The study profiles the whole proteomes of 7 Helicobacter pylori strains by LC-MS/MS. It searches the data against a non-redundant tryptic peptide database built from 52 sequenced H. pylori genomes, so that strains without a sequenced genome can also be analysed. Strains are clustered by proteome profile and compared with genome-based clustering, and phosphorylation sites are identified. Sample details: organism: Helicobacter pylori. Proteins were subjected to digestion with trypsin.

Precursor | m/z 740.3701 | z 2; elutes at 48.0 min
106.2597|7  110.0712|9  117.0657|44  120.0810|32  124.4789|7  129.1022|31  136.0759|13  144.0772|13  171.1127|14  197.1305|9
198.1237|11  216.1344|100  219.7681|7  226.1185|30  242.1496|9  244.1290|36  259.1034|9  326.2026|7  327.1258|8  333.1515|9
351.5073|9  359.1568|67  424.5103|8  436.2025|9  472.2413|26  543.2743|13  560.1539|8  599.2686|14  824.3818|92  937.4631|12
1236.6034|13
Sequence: [Carbamidomethyl]-SVDIAIPQYSSDK
Conf.: 70%
Measured neutral mass: 1478.726 Da
Explained peaks:
216.13 a2
824.38 y7
359.16 b3
117.07 a1
244.13 b2
129.10 y1-H2O
226.12 b2-H2O
472.24 b4
599.27 y5
543.27 b5
136.08 immonium Y
1236.60 y11
937.46 y8
436.20 y4